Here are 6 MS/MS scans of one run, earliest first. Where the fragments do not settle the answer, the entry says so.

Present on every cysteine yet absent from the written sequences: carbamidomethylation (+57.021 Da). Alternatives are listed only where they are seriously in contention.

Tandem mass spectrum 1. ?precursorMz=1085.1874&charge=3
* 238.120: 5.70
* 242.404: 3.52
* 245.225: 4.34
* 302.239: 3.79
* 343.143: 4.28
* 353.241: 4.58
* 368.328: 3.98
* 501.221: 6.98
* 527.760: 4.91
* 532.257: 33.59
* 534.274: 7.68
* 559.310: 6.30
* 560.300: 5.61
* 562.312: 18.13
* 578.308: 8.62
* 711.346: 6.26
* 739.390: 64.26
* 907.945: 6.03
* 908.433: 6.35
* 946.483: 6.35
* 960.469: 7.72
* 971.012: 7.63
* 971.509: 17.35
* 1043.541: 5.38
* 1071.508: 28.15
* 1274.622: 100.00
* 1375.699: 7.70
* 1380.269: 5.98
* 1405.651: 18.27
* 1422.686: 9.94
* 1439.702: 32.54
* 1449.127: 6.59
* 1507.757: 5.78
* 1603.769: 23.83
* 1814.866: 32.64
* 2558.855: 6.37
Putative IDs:
#1 (+43.01)-QRQPMPASMPGTLPNPTMPGSSAVLMPMER selected as M+1 (0.50)
Annotation:
mz,ion
532.257,y4
946.483,y8
1274.622,y12
1405.651,y13
1603.769,y15
1814.866,y17
907.945,y17²⁺
711.346,b13-NH3²⁺

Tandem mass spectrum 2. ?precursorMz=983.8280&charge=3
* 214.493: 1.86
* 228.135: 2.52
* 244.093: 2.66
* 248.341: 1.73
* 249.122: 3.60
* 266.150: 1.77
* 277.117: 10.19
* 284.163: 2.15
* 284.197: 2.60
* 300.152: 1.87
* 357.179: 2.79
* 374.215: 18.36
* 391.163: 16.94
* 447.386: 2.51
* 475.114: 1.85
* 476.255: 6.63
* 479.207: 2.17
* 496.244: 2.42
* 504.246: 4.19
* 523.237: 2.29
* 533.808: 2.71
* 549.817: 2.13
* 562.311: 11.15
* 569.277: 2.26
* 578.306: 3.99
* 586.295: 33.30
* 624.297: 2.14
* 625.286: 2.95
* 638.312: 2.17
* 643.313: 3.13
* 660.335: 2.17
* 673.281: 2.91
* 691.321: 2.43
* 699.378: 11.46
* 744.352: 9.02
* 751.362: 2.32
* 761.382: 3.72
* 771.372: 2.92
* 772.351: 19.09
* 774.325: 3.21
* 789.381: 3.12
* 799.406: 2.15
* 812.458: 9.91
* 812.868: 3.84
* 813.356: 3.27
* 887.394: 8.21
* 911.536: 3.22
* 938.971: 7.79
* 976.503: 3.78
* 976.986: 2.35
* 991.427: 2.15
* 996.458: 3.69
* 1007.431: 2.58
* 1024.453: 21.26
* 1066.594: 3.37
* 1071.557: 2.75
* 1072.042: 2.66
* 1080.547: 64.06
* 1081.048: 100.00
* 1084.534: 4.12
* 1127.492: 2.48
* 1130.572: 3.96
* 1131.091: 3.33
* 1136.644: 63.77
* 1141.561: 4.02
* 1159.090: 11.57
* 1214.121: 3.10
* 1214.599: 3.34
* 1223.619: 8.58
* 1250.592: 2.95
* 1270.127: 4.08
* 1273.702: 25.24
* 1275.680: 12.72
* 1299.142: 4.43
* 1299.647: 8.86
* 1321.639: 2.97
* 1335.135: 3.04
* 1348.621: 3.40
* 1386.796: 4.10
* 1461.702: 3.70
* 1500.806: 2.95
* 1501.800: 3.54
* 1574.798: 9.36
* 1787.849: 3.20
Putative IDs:
#1 FENLEGVPSVCSENIHPQVLLPDQAR selected as M+1 (0.75)
#2 FENLEGVPSVCSEN(+0.98)IHPQVLLPDQAR (0.10)
Deamidation and a 13C precursor both add about 1 Da.
Annotation for the leading candidate:
mz,ion
374.215,y3
586.295,y5
699.378,y6
812.458,y7
911.536,y8
1136.644,y10
1273.702,y11
1386.796,y12
938.971,y16²⁺
1080.547,y19²⁺
277.117,b2
391.163,b3
504.246,b4
789.381,b7
1072.042,y19-NH3²⁺
1214.599,y22-NH3²⁺
673.281,b6-NH3
771.372,b7-H2O
772.351,b7-NH3
249.122,a2
761.382,a7
228.135,int(NL)
244.093,int(EN)
266.150,int(VPS-H2O)
284.163,int(VPS)
357.179,int(ENL)
1081.048,y19²⁺ M+1

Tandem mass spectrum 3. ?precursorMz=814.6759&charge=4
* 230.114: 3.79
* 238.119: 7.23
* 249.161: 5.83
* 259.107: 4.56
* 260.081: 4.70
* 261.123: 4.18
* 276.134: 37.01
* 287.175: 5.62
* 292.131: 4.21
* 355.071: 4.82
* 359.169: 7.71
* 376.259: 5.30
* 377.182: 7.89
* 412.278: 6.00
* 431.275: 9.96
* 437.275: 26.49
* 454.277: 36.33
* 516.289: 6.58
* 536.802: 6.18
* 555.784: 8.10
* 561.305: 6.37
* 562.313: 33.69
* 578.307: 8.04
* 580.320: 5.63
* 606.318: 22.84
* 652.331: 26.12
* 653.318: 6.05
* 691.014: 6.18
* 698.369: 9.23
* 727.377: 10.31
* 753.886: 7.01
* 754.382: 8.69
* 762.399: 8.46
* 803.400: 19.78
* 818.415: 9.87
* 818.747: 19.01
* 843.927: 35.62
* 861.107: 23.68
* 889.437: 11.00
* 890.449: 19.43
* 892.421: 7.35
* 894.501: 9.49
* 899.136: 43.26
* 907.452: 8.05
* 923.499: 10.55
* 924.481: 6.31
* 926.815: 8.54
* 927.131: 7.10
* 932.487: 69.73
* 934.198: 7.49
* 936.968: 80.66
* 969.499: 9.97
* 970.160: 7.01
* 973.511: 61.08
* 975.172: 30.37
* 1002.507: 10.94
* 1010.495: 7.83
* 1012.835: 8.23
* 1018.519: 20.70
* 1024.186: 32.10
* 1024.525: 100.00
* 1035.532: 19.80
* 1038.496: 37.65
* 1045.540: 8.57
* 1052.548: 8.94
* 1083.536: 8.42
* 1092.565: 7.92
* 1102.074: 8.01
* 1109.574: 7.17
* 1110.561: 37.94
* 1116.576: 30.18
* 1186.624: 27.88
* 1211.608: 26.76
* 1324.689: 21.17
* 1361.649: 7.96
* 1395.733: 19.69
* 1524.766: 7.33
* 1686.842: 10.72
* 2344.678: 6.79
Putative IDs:
#1 AIFQTIQNRNPVWYQALTHGLNEEQRK selected as M+1 (0.90)
Calculated mass: 3253.6745 Da
Explained intensity: 64%
Residues the ladder does not order: A1-I2, N8-R9, P11-V12, G20-L21, N22-E23, Q25-K27
Annotation:
mz,ion
431.275,y3
803.400,y6
973.511,y8
1110.561,y9
555.784,y9²⁺
1211.608,y10
606.318,y10²⁺
1324.689,y11
1395.733,y12
698.369,y12²⁺
762.399,y13²⁺
1686.842,y14
843.927,y14²⁺
936.968,y15²⁺
818.415,y20³⁺
861.107,y21³⁺
932.487,y23³⁺
975.172,y24³⁺
1024.186,y25³⁺
561.305,b5
536.802,b9²⁺
1186.624,b10
899.136,b23³⁺
1092.565,y9-H2O
753.886,y13-NH3²⁺
1083.536,y18-NH3²⁺
230.114,int(QT)
276.134,int(FQ)
292.131,int(YQ)
359.169,int(FQT-H2O)
377.182,int(FQT)
562.313,b5 M+1
754.382,y13-NH3²⁺ M+1
818.747,y20³⁺ M+1
1024.525,y25³⁺ M+1

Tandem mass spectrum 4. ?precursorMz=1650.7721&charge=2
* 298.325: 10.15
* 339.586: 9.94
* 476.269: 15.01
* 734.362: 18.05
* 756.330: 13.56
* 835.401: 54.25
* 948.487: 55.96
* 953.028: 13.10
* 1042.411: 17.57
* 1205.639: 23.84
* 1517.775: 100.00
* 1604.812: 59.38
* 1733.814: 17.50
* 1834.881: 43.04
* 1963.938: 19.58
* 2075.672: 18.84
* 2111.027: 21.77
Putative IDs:
#1 ELAGTM(+15.99)DGEGTLFQTESPQSGSILTEETEVK (0.90)
Calculated mass: 3299.5239 Da
Explained intensity: 76%
Residues the ladder does not order: E1-Q14, P18-S20, G21-I23, T28-K31
Annotation:
mz,ion
476.269,y4
734.362,y6
835.401,y7
948.487,y8
1205.639,y11
1517.775,y14
1604.812,y15
1733.814,y16
1834.881,y17

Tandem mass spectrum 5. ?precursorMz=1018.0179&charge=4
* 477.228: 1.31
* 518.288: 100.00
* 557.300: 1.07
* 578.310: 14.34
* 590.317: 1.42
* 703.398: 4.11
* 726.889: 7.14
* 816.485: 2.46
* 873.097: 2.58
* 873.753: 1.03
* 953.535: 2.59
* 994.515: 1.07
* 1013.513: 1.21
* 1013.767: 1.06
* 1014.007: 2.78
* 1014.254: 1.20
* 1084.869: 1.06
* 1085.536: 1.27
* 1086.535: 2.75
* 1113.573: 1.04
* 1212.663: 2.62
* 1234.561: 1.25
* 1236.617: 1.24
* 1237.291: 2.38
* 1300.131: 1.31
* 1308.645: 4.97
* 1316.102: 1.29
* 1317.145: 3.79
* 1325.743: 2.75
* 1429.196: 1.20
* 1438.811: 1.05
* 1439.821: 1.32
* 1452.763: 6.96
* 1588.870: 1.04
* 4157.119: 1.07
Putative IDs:
#1 VRVINSVEESVLLYCHSSEGNKDPSSDLHLLLDQSK selected as M+1 (0.90)
Calculated mass: 4067.0270 Da
Explained intensity: 25%
Residues the ladder does not order: V1-S10, Y14-H16, S17-D23, P24-L28, D33-K36
Annotation:
mz,ion
477.228,y4
590.317,y5
703.398,y6
816.485,y7
953.535,y8
1452.763,y13
726.889,y13²⁺
1085.536,y20²⁺
1113.573,b10
557.300,b10²⁺
1212.663,b11
1325.743,b12
1438.811,b13
1308.645,b23²⁺
1084.869,b29³⁺
1300.131,b23-NH3²⁺
1013.513,p-NH3⁴⁺
1013.767,p-NH3⁴⁺ M+1
1439.821,b13 M+1

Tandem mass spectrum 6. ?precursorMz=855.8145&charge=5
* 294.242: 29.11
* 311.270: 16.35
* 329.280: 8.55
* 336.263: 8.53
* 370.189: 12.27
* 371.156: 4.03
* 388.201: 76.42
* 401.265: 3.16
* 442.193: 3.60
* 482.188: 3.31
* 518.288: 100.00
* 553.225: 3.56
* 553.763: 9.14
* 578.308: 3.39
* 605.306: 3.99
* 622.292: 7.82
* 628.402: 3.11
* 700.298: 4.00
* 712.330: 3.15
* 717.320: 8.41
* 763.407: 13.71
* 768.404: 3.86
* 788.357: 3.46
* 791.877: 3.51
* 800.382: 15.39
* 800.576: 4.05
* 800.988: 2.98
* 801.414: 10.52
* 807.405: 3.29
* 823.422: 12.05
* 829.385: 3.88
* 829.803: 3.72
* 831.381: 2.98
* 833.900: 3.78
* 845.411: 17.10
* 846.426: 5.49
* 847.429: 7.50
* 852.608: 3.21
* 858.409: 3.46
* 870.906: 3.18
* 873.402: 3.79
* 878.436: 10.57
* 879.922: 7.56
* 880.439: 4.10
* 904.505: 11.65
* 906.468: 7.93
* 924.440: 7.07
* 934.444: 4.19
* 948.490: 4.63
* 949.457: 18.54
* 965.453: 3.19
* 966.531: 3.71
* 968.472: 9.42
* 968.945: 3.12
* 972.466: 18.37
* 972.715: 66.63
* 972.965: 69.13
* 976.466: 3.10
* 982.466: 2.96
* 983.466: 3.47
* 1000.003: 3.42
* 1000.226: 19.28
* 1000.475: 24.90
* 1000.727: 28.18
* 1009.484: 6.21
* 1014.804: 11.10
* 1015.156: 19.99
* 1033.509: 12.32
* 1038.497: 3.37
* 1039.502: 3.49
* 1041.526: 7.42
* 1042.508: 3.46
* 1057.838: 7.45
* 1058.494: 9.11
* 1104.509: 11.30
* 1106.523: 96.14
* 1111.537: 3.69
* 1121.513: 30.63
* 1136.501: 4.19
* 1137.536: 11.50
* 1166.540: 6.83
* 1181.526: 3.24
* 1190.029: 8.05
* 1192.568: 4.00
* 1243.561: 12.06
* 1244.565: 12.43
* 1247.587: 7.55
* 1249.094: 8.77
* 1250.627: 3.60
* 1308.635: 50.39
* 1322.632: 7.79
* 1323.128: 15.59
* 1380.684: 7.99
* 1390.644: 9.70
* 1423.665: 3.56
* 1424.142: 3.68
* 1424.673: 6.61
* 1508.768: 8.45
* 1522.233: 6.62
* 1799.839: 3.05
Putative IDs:
#1 MKQPGTDAFQKPVPLEQHPDYAEYIFHPMDLCTLEK selected as M+1 (0.90)
Calculated mass: 4273.0323 Da
Explained intensity: 33%
Residues the ladder does not order: M1-Q3, P4-A8, P14-Q17, P19-E23, L31-K36
Annotation:
mz,ion
763.407,y6
878.436,y7
1009.484,y8
1106.523,y9
553.763,y9²⁺
1243.561,y10
622.292,y10²⁺
1390.644,y11
833.900,y13²⁺
1121.513,y18²⁺
1190.029,y19²⁺
1423.665,y23²⁺
949.457,y23³⁺
982.466,y24³⁺
1014.804,y25³⁺
388.201,b3
829.385,b8
976.466,b9
1104.509,b10
948.490,b17²⁺
924.440,b24³⁺
1181.526,y19-NH3²⁺
370.189,b3-H2O
1508.768,b14-NH3
371.156,int(PGTD)
442.193,int(PGTDA)
605.306,int(PLEQH)
1244.565,y10 M+1

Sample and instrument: The sample material stems from Homo sapiens. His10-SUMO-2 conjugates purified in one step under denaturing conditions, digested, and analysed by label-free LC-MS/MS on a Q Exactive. Sample conditions: strain: U2OS; treatment: untreated; time: 0 h; extract: His10-SUMO-2 conjugate purification (denaturing). enzyme=trypsin. Fragment ions were generated by HCD.